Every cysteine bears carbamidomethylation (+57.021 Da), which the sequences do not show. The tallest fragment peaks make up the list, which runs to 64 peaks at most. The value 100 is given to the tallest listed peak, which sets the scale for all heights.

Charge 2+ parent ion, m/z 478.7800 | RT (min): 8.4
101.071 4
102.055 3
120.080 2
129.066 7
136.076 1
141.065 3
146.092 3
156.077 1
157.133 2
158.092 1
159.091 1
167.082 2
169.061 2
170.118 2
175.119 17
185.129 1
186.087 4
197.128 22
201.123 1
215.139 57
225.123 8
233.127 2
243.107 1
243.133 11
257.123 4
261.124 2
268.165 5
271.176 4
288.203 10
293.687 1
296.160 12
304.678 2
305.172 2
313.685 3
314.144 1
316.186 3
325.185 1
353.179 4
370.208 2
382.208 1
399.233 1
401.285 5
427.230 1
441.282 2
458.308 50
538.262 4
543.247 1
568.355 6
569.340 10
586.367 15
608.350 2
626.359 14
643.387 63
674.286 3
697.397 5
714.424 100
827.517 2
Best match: ELAGQGLLR - near certain, 99%
PTMs: none | Calculated mass: 955.5451 Da | Mass error: +0.4 ppm | Intensity explained: 85% | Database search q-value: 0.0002 | Residues whose order the peaks leave open: E1-L2
Peak assignments:
101.071 4 imm(Q)
102.055 3 a_1
120.080 2 n/a
129.066 7 internal AG
136.076 1 n/a
141.065 3 n/a
146.092 3 n/a
156.077 1 n/a
157.133 2 internal LA-CO
158.092 1 y_1-NH3
159.091 1 n/a
167.082 2 n/a
169.061 2 n/a
170.118 2 n/a
175.119 17 y_1
185.129 1 internal LA
186.087 4 internal GQ
197.128 22 n/a
201.123 1 n/a
215.139 57 a_2
225.123 8 b_2-H2O
233.127 2 n/a
243.107 1 internal GQG
243.133 11 b_2
257.123 4 internal AGQ
261.124 2 n/a
268.165 5 n/a
271.176 4 y_2-NH3
288.203 10 y_2
293.687 1 y_5^2
296.160 12 b_3-H2O
304.678 2 n/a
305.172 2 n/a
313.685 3 y_6-NH3^2
314.144 1 internal AGQG
316.186 3 n/a
325.185 1 n/a
353.179 4 b_4-H2O
370.208 2 internal LAGQ
382.208 1 n/a
399.233 1 n/a
401.285 5 y_3
427.230 1 n/a
441.282 2 y_4-NH3
458.308 50 y_4
538.262 4 b_6-H2O
543.247 1 n/a
568.355 6 n/a
569.340 10 y_5-NH3
586.367 15 y_5
608.350 2 n/a
626.359 14 y_6-NH3
643.387 63 y_6
674.286 3 n/a
697.397 5 y_7-NH3
714.424 100 y_7
827.517 2 n/a

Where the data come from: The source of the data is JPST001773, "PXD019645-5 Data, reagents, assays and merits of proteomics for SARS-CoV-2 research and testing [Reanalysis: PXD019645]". Cell lysate digested and fractionated offline (about 48 fractions); fractions analysed by LC-MS/MS on an Orbitrap Fusion Lumos, processed with MaxQuant. The digest was prepared with trypsin. Measured on Orbitrap Fusion Lumos.